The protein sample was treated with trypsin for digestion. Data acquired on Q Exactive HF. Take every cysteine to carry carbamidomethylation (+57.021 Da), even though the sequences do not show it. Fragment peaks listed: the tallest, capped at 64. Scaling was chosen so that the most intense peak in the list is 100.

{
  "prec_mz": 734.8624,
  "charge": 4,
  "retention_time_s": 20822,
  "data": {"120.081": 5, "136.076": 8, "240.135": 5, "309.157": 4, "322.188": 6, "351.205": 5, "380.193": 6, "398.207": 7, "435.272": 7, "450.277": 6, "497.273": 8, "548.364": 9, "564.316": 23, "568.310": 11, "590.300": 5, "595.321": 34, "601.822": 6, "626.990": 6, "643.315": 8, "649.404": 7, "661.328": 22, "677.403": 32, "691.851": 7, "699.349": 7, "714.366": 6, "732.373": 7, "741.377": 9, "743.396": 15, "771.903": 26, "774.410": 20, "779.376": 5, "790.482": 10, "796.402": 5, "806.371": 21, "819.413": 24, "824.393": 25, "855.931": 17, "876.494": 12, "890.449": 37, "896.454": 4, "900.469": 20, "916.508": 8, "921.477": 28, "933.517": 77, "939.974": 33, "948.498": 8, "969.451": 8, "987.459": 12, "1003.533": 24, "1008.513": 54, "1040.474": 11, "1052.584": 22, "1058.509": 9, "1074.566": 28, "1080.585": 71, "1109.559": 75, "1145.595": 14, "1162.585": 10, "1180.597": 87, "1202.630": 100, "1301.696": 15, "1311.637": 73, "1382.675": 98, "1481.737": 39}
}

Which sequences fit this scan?
FLGQGSAYYAPAASAVAMATSFLNDEKR, 99%

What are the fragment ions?
1382.675 (y12), 1180.597 (y10), 1109.559 (y9), 1311.637 (y11), 1008.513 (y8), 1481.737 (y13), 939.974 (y18++), 921.477 (y7), 824.393 (b8), 661.328 (b7), 774.410 (y6), 855.931 (y16++), 987.459 (b9), 1040.474 (b10-H2O), 1162.585 (y10-H2O), 741.377 (y13++), 1058.509 (b10), 969.451 (b9-H2O), 497.273 (PAASAV internal), 136.076 (Y immonium), 643.315 (b7-H2O), 398.207 (PAASA internal), 732.373 (y13-H2O++), 691.851 (y12++), 626.990 (y18+++), 120.081 (F immonium), 796.402 (a8), 240.135 (APA internal), 590.300 (b6)
Probably mixed in: LAHLIQEAGFPPGVVNILSGLGPSVGAALASHPHVDK (5+, m/z 734.61): 322.188 (b3), 435.272 (b4), 595.321 (y5), 819.413 (y7), 876.494 (b8), 890.449 (y8), 933.517 (b9), 1003.533 (y9), 1074.566 (y10), 1080.585 (b10), 1202.630 (y12), 1301.696 (y13)